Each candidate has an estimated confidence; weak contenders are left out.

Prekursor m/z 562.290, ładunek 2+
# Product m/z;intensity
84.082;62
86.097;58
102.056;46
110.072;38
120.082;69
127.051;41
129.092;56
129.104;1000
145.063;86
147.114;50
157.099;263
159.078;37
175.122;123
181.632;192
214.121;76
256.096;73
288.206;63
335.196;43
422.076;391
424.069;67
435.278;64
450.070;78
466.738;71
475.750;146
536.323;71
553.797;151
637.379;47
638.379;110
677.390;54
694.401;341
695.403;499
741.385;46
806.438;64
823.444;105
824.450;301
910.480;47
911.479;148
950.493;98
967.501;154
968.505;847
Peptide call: GVGSEGTTFLR
Confidence in the match: 99%
Modifications: none
Elemental formula: C48H78N14O17
Bond coverage: 9 of 10
Precursor neutral mass: 1122.565 Da
Ions assigned:
y1	175.122
y2	288.206
y3	435.278
y4	536.323
y5	637.379
y6	694.401
y7	823.444
y8	910.480
y9	967.501
b2	157.099
b3	214.121
a2	129.104
immonium L/I	86.097
immonium E	102.056
immonium F	120.082

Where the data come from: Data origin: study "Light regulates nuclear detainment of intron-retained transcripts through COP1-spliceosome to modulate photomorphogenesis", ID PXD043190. The material is from Arabidopsis thaliana. Sample details: genotype: DCS1 overexpression (YFP tag); treatment: immunoprecipitation bait DCS1 (YFP tag). Enzymatic digestion was performed using trypsin. The fragmentation method was HCD, and the measurements were made on Orbitrap Fusion.